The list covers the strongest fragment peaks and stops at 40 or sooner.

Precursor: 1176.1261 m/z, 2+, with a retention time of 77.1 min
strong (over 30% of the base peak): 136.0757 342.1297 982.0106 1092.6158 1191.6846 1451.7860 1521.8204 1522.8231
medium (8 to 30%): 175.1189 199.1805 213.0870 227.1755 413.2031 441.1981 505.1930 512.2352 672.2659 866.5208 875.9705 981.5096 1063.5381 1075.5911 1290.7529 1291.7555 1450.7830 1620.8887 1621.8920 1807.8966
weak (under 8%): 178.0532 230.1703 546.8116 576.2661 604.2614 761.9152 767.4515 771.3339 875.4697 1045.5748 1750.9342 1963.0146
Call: ILYPDEVAC[Carbamidomethyl]VVPEVC[Carbamidomethyl]K[TMTpro]R (prob. 0.99)
Elemental formula: C98[13C]7H172N24[15N]2O30S2 | Monoisotopic mass: 2350.2350 Da | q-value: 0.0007 | Precursor neutral mass: 2350.238 Da | Order taken from the database: P4-D5, P12-E13, C15-K16
Marked peaks:
* 175.1189 = y1 +R
* 767.4515 = y3 +C[Carbamidomethyl]K[TMTpro]
* 866.5208 = y4 +V
* 1092.6158 = y6 +PE
* 1191.6846 = y7 +V
* 1290.7529 = y8 +V
* 1450.7830 = y9 +C[Carbamidomethyl]
* 1521.8204 = y10 +A
* 1620.8887 = y11 +V
* 875.4697 = y12(2+) +E
* 981.5096 = y14(2+) +PD
* 227.1755 = b2 +IL
* 1075.5911 = y6-NH3
* 199.1805 = a2
* 213.0870 = internal PD
* 342.1297 = internal PDE
* 441.1981 = internal PDEV
* 505.1930 = internal YPDE
* 512.2352 = internal PDEVA
* 672.2659 = internal PDEVAC[Carbamidomethyl]
* 136.0757 = imm(Y)
* 875.9705 = y12(2+) isotope
* 1291.7555 = y8 isotope
* 1451.7860 = y9 isotope
* 1522.8231 = y10 isotope
* 1621.8920 = y11 isotope

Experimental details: Organisms in this study: Acyrthosiphon pisum and Mus musculus. The study introduces SDC-ACE, an enrichment method for S-palmitoylated peptides based on their co-precipitation with sodium deoxycholate under acidic conditions. It is applied to mouse brain, to six mouse tissues compared by TMTpro labelling, and to brains of diabetic db/db mice versus wild type. The enzyme used for digestion was trypsin. Precursor fragmentation: HCD.